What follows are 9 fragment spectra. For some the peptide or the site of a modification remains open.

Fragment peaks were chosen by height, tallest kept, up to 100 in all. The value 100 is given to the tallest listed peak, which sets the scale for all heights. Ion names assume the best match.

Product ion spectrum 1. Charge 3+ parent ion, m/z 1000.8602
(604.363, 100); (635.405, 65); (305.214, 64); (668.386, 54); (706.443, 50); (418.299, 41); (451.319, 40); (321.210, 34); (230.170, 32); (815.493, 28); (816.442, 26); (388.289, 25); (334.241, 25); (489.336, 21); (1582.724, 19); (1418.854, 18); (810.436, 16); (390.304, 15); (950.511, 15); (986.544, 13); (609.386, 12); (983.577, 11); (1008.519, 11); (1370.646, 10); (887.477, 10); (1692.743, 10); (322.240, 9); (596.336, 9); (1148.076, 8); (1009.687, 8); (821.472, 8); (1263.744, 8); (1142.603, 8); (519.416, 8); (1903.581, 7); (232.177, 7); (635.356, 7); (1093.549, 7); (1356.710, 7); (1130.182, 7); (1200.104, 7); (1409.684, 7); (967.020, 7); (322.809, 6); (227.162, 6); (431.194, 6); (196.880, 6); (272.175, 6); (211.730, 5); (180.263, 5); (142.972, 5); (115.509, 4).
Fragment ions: y1 +K[TMTpro] at 451.319, y3 +PS at 635.405, y4 +A at 706.443, y5 +D at 821.472, y6 +E at 950.511, y9 +DW[Trp->Kynurenin]D at 1370.646, y11 +PD at 1582.724, b1 +[TMTpro]-I at 418.299, b2 +A at 489.336, b3 +D at 604.363, b5 +PD at 816.442, b6 +A at 887.477, b7 +V at 986.544, b8 +K[TMTpro] at 1418.854, b15++ at 1148.076, a1 at 390.304, internal PDAVK[TMTpro] at 815.493, whole tag at 305.214
What it could be:
- [TMTpro]-IADPDAVK[TMTpro]PDDW[Trp->Kynurenin]DEDAPSK[TMTpro], probability 85%
Formula: C113[13C]21H209N25[15N]6O45
Matched intensity: 59%
Bonds covered: 13 of 18
Measured neutral mass: 2999.559 Da

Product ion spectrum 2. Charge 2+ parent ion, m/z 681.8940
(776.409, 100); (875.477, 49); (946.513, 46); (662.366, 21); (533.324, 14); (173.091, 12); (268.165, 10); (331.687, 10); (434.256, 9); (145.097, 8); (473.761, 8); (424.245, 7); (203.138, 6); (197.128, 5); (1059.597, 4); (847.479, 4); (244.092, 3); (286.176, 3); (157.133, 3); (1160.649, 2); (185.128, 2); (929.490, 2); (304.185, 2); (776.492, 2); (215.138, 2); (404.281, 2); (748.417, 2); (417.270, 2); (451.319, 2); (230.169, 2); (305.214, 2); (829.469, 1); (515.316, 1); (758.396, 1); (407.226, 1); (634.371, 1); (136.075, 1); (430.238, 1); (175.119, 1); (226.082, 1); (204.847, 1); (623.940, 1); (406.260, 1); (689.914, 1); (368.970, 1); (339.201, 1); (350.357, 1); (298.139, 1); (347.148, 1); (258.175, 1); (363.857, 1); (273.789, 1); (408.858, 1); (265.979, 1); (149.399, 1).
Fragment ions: y2 +AL at 203.138, y3 +T at 304.185, y4 +I at 417.270, b1 +[TMTpro]-E at 434.256, b2 +V at 533.324, b3 +E at 662.366, b4 +N at 776.409, b5 +V at 875.477, b6 +A at 946.513, b7 +I at 1059.597, b8 +T at 1160.649, y2-H2O at 185.128, y3-H2O at 286.176, b2-H2O at 515.316, b4-H2O at 758.396, b6-NH3 at 929.490, a1 at 406.260, a3 at 634.371, a4 at 748.417, a5 at 847.479, internal TA-CO at 145.097, internal TA at 173.091, internal IT-H2O at 197.128, internal IT at 215.138, internal EN-H2O at 226.082, internal EN at 244.092, whole tag at 305.214
What it could be:
- [TMTpro]-EVENVAITAL, probability 99%
Formula: C54[13C]7H104N12[15N]2O20
Matched intensity: 82%
Bonds covered: 8 of 9
Measured neutral mass: 1361.773 Da

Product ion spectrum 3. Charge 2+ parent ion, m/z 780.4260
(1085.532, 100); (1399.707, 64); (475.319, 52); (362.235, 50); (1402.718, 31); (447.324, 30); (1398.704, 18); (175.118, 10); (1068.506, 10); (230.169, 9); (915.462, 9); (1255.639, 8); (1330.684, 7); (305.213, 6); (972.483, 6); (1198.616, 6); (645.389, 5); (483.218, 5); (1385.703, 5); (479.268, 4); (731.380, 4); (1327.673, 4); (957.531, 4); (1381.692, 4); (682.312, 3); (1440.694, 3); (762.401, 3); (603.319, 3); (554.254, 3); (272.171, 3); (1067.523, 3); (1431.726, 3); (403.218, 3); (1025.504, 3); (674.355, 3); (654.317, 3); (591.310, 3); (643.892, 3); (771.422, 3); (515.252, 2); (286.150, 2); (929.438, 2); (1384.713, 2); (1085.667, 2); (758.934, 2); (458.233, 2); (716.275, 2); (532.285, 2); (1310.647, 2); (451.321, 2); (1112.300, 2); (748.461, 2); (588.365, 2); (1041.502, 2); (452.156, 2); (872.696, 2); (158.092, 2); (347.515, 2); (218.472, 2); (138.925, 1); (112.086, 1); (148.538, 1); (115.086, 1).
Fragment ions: y1 +R at 175.118, y6 at 532.285, y7 +A at 603.319, y8 +A at 674.355, y9 +G at 731.380, y11 +P[Oxidation]A at 915.462, y11++ at 458.233, y12 +G at 972.483, y13 +P[Oxidation] at 1085.532, y14 +I at 1198.616, b1 +[TMTpro]-G at 362.235, b2 +I at 475.319, b3 +P[Oxidation] at 588.365, b4 +G at 645.389, b8 at 957.531, y1-NH3 at 158.092, y3-NH3 at 286.150, y6-NH3 at 515.252, y13-H2O at 1067.523, y13-NH3 at 1068.506, a2 at 447.324, p-H2O++ at 771.422, internal P[Oxidation]GP[Oxidation]AGA at 483.218, R-NH3 immonium at 112.086, whole tag at 305.213
What it could be:
- [TMTpro]-GIP[Oxidation]GP[Oxidation]AGAAGATGAR, probability 75%
Measured neutral mass: 1558.837 Da

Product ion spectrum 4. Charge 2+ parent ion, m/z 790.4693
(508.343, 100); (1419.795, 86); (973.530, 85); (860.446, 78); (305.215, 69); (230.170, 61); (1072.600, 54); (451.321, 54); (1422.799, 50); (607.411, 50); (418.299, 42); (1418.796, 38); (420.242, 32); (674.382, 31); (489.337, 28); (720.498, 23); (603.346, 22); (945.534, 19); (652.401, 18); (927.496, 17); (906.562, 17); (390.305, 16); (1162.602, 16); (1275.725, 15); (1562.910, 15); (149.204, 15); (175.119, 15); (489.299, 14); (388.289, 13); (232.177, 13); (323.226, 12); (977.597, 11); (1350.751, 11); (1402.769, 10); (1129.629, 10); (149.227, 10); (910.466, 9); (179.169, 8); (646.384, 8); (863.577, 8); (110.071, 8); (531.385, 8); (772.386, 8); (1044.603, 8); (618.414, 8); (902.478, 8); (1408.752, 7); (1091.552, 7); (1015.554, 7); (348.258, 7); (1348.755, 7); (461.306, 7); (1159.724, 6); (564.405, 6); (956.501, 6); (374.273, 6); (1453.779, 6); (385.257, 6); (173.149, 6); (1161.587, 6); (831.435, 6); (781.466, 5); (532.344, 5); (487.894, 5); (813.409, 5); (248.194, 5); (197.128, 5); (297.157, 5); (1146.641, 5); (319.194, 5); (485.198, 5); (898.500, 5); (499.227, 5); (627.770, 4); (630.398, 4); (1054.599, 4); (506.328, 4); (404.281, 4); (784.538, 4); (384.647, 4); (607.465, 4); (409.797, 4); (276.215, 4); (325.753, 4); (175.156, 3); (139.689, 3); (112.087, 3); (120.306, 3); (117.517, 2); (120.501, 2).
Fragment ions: y1 +K[TMTpro] at 451.321, y2 +G at 508.343, y3 +V at 607.411, y4 +L at 720.498, y6 +DA at 906.562, y7 +A at 977.597, b2 +[TMTpro]-PS at 489.299, b3 +N at 603.346, b4 +A at 674.382, b6 +DA at 860.446, b7 +L at 973.530, b8 +V at 1072.600, b9 +G at 1129.629, b5-NH3 at 772.386, b7-NH3 at 956.501, a1 at 374.273, a2 at 461.306, a4 at 646.384, a7 at 945.534, a8 at 1044.603, p-H2O++ at 781.466, whole tag at 305.215
What it could be:
- [TMTpro]-PSNADALVGK[TMTpro], probability 99%
Formula: C57[13C]14H120N14[15N]4O21
Matched intensity: 47%
Bonds covered: 7 of 9
Measured neutral mass: 1578.924 Da

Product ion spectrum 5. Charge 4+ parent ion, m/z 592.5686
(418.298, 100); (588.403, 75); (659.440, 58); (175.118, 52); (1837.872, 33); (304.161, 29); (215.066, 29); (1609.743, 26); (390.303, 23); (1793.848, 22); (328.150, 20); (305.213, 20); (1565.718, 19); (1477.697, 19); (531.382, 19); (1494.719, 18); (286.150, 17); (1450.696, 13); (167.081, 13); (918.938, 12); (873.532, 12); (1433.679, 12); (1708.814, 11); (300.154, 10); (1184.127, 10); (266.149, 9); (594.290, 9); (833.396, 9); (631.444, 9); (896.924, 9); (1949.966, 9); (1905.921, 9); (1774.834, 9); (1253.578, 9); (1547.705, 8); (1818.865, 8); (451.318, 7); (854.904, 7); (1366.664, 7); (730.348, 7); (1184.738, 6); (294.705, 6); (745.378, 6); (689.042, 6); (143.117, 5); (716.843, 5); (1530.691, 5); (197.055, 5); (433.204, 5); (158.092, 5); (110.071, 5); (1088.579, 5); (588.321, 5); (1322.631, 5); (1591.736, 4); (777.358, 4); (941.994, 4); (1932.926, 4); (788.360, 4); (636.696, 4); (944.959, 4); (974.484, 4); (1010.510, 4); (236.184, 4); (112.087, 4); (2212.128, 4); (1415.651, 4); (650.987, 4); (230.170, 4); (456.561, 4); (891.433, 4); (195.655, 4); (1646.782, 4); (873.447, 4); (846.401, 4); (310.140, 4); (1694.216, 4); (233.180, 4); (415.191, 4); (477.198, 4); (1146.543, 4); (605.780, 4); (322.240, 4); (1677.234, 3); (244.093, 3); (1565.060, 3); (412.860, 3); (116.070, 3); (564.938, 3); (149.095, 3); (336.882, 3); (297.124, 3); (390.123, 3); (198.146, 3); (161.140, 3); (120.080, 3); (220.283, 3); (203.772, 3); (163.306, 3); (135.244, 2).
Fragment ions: nothing assigned
What it could be: unknown
Measured neutral mass: 2366.245 Da

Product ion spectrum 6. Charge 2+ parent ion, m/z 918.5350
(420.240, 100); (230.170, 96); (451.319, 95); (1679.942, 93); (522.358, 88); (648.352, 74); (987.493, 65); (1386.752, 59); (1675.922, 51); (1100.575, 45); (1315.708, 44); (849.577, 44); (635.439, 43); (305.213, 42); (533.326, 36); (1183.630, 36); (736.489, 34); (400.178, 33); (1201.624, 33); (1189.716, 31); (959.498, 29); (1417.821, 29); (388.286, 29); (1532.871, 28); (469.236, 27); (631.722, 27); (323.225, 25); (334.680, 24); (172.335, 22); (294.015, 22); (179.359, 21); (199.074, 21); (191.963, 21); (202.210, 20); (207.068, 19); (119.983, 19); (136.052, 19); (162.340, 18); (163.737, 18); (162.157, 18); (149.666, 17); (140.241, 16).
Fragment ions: y1 +K[TMTpro] at 451.319, y2 +A at 522.358, y3 +L at 635.439, y4 +T at 736.489, y5 +L at 849.577, b1 +[TMTpro]-D at 420.240, b2 +I at 533.326, b3 +D at 648.352, b6 +D[Dehydrated]LE at 987.493, b7 +L at 1100.575, b8 +T at 1201.624, a6 at 959.498, whole tag at 305.213
What it could be:
- [TMTpro]-DIDD[Dehydrated]LELTLAK[TMTpro], probability 60%
- [TMTpro]-DIDDLE[Dehydrated]LTLAK[TMTpro], probability 30%
Too few site-determining ions to place the modification firmly.
Measured neutral mass: 1835.055 Da

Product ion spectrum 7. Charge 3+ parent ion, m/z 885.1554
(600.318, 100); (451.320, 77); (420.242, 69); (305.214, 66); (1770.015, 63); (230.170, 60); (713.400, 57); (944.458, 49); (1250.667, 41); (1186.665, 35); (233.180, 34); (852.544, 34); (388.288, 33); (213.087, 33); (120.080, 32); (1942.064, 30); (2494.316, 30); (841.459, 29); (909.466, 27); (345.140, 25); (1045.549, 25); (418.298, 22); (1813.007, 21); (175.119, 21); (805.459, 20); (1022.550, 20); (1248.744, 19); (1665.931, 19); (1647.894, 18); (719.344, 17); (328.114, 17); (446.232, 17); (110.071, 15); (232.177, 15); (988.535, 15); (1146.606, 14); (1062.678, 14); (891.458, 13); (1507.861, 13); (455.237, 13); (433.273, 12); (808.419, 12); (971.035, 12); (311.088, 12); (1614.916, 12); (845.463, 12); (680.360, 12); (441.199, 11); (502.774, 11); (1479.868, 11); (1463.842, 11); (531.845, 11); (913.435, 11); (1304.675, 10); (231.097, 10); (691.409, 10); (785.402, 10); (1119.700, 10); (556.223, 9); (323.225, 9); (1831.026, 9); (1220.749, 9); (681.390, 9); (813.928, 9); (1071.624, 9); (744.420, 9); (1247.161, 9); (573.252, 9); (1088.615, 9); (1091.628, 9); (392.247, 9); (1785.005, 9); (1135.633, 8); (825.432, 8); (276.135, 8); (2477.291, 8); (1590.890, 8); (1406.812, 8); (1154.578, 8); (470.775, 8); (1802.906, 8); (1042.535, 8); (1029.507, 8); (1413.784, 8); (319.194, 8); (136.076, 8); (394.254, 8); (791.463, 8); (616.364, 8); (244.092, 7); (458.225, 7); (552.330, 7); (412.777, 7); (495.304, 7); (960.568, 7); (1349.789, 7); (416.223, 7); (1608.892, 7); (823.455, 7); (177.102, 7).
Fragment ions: y1 +K[+304.2071] at 451.320, y2 +C[+45.9877] at 600.318, y3 +I at 713.400, y4 +Q at 841.459, y5 +F at 988.535, y6 +G at 1045.549, y7 +T at 1146.606, y9 +GT at 1304.675, b1 +[+304.2071]-D at 420.242, b2 +K[+304.2071] at 852.544, b4 +PL at 1062.678, b4++ at 531.845, b5 +G at 1119.700, b6 +E at 1248.744, b7 +T at 1349.789, b8 +G at 1406.812, b9 +T at 1507.861, b11 +TG at 1665.931, b12 +F at 1813.007, b13++ +Q at 971.035, b6-NH3++ at 616.364, b10-H2O at 1590.890, a1 at 392.247, a6 at 1220.749, a9 at 1479.868, a12 at 1785.005, internal GETG at 345.140, F immonium at 120.080, whole tag at 305.214
What it could be:
- [+304.2071]-DK[+304.2071]PLGETGTTGFQIC[+45.9877]K[+304.2071], probability 90%
Measured neutral mass: 2652.444 Da

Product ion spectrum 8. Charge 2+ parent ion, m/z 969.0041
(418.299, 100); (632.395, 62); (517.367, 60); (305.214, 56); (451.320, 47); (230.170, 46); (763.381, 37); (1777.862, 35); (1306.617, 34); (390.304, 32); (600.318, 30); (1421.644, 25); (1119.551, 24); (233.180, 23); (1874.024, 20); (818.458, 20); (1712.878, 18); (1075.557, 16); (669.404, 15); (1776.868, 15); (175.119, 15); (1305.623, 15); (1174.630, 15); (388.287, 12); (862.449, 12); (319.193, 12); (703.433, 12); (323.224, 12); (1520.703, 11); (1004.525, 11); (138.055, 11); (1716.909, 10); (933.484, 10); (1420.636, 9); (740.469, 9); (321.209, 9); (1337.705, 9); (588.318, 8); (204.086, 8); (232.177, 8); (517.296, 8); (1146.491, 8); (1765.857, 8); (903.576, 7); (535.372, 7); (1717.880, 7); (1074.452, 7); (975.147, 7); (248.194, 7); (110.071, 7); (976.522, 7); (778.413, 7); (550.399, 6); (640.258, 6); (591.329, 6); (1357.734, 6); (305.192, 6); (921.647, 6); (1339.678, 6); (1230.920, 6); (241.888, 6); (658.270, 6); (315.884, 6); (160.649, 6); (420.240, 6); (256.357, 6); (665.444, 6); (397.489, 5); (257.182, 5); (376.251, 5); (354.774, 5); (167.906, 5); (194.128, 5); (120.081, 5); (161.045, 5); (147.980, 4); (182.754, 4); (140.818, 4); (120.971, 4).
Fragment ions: y1 +K[+304.2071] at 451.320, y2 +C[+45.9877] at 600.318, y3 +Y at 763.381, y4 +V at 862.449, y5 +A at 933.484, y7 +GE at 1119.551, y9 +AD at 1305.623, y10 +N[+0.9840] at 1420.636, b1 +[+304.2071]-L at 418.299, b2 +V at 517.367, b3 +N[+0.9840] at 632.395, b4 +A at 703.433, b5 +D at 818.458, b7 +GE at 1004.525, b8 +A at 1075.557, b9 +V at 1174.630, b10 +Y at 1337.705, a1 at 390.304, a7 at 976.522, whole tag at 305.214
What it could be:
- [+304.2071]-LVN[+0.9840]ADGEAVYC[+45.9877]K[+304.2071], probability 90%
Measured neutral mass: 1935.994 Da

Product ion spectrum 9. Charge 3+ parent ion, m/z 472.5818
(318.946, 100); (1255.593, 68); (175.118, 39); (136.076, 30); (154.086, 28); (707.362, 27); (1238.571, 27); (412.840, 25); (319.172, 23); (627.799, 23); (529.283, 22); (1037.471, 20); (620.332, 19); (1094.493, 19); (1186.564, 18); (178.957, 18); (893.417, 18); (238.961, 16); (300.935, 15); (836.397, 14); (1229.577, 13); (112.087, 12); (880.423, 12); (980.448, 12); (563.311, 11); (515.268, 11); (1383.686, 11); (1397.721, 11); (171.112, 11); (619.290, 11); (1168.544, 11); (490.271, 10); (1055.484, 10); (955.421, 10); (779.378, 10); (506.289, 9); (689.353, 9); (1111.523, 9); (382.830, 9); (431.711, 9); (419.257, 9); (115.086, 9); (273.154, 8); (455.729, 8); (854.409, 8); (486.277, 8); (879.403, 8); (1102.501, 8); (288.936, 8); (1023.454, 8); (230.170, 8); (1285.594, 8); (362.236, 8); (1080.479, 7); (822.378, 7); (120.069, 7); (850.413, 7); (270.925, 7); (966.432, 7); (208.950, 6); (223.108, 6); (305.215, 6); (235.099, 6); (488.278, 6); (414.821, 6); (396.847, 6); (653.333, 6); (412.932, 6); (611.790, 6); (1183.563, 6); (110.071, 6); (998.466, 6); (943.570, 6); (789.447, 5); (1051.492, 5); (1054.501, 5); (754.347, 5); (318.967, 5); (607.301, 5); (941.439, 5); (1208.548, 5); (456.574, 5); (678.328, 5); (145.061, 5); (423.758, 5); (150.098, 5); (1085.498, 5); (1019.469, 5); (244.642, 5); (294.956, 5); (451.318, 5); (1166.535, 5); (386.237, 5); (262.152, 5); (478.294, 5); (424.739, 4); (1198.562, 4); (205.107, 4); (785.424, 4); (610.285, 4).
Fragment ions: y1 +R at 175.118, y2 +S at 262.152, y3 +G at 319.172, y9++ at 455.729, y11 +GS at 1054.501, b1 +[TMTpro]-G at 362.236, b2 +G at 419.257, b3 +S at 506.289, b4 +G at 563.311, b5 +G at 620.332, b6 +S at 707.362, y5-NH3 at 529.283, y7-NH3 at 779.378, y8-NH3 at 836.397, y9-NH3 at 893.417, y10-NH3 at 980.448, y11-NH3 at 1037.471, b3-H2O at 488.278, b6-H2O at 689.353, a3 at 478.294, R-NH3 immonium at 112.087, Y immonium at 136.076, whole tag at 305.215
What it could be:
- [TMTpro]-GGSGGSYGR[Methyl]GSR, probability 85%
Formula: C51[13C]7H95N19[15N]2O20
Matched intensity: 29%
Bonds covered: 9 of 11
Measured neutral mass: 1414.724 Da

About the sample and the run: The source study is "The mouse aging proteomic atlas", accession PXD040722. Derived from Mus musculus. The protease used was trypsin. For these measurements the instrument was Orbitrap Fusion Lumos.